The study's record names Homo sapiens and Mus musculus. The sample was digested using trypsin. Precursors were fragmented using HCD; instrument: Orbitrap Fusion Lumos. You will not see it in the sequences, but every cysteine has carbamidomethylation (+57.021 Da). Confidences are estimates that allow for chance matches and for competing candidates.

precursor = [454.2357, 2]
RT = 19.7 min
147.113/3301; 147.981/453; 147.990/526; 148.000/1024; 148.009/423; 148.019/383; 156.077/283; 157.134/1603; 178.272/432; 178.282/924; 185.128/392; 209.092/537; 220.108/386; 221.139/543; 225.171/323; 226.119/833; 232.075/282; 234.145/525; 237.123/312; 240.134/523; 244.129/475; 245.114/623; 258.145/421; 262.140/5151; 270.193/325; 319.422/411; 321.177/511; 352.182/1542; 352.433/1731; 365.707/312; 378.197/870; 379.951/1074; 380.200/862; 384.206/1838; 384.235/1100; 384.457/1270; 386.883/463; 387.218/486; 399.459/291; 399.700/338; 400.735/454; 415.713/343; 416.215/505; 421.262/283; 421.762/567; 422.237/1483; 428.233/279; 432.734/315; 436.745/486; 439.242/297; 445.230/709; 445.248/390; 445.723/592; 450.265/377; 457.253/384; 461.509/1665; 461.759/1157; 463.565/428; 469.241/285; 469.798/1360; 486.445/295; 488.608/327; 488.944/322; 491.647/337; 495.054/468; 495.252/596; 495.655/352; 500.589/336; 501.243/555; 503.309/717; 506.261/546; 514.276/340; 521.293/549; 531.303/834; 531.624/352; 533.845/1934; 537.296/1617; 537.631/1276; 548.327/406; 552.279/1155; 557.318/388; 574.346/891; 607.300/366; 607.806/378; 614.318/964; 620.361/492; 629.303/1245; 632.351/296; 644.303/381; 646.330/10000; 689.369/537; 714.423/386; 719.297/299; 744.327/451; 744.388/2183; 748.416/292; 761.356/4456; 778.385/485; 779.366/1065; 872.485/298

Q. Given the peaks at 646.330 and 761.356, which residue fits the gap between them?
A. Observed difference: 115.026. Matching residue: aspartate (D). Residue mass: 115.027.

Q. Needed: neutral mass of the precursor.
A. 906.457 Da, the result of (m/z minus 1.00728) times 2.

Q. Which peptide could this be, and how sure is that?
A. RLNFDDK
Match probability: 95%

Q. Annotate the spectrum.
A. {"y1": 147.11, "y2": 262.14, "b2": 270.19, "b3": 384.24, "b4": 531.30, "b5": 646.33, "b6": 761.36, "y2-H2O": 244.13, "y2-NH3": 245.11, "b4-NH3": 514.28, "b5-NH3": 629.30, "b6-NH3": 744.33, "a4": 503.31, "precursor-H2O(2+)": 445.23, "precursor-NH3(2+)": 445.72}